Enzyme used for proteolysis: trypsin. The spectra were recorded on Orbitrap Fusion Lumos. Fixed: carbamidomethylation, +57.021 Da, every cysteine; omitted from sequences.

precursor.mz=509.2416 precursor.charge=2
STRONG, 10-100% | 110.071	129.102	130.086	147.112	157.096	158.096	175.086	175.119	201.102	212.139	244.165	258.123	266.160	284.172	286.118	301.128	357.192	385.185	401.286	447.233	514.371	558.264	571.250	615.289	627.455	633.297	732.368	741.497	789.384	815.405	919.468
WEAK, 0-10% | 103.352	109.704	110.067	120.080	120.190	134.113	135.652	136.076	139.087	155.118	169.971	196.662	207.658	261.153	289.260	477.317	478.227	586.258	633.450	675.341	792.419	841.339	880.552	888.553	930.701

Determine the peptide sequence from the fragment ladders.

Given a precursor m/z of 509.2416 and a charge of 2+, the neutral mass equals 1016.469 Da.

y ladder (C-terminus first), start = water + proton (19.018):
y1 147.112: +128.094 = K
y2 284.172: +137.060 = H
y3 447.233: +163.061 = Y
y? 633.297: +186.064 = possibly W, or A + D, or E + G
y? 732.368: +99.071 = V
y? 789.384: +57.016 = G
Taking the last y ion from MH+ leaves 228.09 = possibly D + L/I, or E + V, or M + P, or N + N

b ions read from the N-terminal end; the starting point is a proton (1.007):
b? 286.118: +285.111 = a stretch that the mass alone does not identify
b? 385.185: +99.067 = V
b? 571.250: +186.065 = possibly W, or A + D, or E + G
The gap from the last b ion to the whole peptide (MH+, less water) is 428.22, which corresponds to a stretch that the mass alone does not identify

That gives (228.09 Da)GV(186.065 Da)YHK; these steps do not settle the rest.

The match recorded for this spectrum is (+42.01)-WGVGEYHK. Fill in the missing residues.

Gap 228.09 -> (+42.01)-W (228.090)
Gap 186.065 -> GE (186.064)
Peptide mass: 1016.472 Da (calculated).

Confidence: 90%
Identified fragments: {"201.102": "a1", "286.118": "b2", "110.071": "H immonium", "633.297": "y5", "258.123": "a2", "129.102": "y1-H2O", "284.172": "y2", "571.250": "b5", "147.112": "y1", "732.368": "y6", "157.096": "int(GV)", "789.384": "y7", "266.160": "y2-H2O", "130.086": "y1-NH3", "357.192": "a3", "615.289": "y5-H2O", "385.185": "b3", "301.128": "int(YH)", "558.264": "y4-H2O", "447.233": "y3", "136.076": "Y immonium"}